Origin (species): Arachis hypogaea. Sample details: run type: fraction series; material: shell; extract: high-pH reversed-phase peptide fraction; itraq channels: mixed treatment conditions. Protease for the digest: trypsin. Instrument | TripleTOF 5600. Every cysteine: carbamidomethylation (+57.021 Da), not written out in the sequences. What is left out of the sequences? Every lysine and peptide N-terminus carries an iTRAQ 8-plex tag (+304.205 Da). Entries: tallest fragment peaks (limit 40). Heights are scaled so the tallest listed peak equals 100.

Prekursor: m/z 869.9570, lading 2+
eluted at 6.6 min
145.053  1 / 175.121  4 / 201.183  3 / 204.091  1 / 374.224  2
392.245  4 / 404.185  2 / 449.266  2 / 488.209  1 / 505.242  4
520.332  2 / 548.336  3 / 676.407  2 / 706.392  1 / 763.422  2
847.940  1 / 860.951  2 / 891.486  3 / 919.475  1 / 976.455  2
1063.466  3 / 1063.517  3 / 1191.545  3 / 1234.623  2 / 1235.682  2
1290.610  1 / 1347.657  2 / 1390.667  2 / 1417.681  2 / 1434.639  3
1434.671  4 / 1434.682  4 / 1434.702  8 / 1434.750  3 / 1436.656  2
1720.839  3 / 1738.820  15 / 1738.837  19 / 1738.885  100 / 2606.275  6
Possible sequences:
* SGVQSGATLETGGDR (0.99)
Calculated mass: 1737.8800 Da; Precursor error: +11.2 ppm; Cleavages seen: 9 of 14; Measured neutral mass: 1737.899 Da; Residues whose order the peaks leave open: G6-A7, T8-E10, G12-D14
What each peak is: 175.121 [y1]; 404.185 [y4]; 505.242 [y5]; 976.455 [y10]; 1063.517 [y11]; 1191.545 [y12]; 1290.610 [y13]; 1347.657 [y14]; 392.245 [b1]; 449.266 [b2]; 548.336 [b3]; 763.422 [b5]; 891.486 [b7]; 488.209 [y5-NH3]; 520.332 [a3]; 860.951 [precursor-H2O^2]; 1738.885 [precursor]